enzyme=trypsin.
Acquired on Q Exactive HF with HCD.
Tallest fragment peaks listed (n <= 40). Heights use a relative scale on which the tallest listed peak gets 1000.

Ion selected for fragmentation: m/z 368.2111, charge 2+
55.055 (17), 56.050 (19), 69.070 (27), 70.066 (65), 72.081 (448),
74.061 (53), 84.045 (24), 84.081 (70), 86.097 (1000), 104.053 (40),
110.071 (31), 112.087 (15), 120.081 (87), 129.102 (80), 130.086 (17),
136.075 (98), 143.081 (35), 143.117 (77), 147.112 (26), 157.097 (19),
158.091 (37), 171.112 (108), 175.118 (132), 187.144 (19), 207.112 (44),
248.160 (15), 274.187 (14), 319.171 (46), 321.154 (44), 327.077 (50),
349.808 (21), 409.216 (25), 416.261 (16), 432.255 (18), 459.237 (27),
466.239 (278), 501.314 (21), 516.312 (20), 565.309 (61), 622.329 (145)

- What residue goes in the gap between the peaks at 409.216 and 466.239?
  Gap of 57.023 observed, consistent with residue mass 57.021 for glycine (G).

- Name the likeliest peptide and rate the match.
  LGVGAYR
Match probability: 0.99
Not ruled out: none found

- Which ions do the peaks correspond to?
  72.081 -> imm. V, 86.097 -> imm. L/I, 112.087 -> imm. R-NH3, 129.102 -> int GV-CO, 136.075 -> imm. Y, 143.117 -> a2, 157.097 -> int GV, 158.091 -> y1-NH3, 171.112 -> b2, 175.118 -> y1, 321.154 -> y2-NH3, 409.216 -> y3, 466.239 -> y4, 565.309 -> y5, 622.329 -> y6

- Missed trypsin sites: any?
  No site was missed.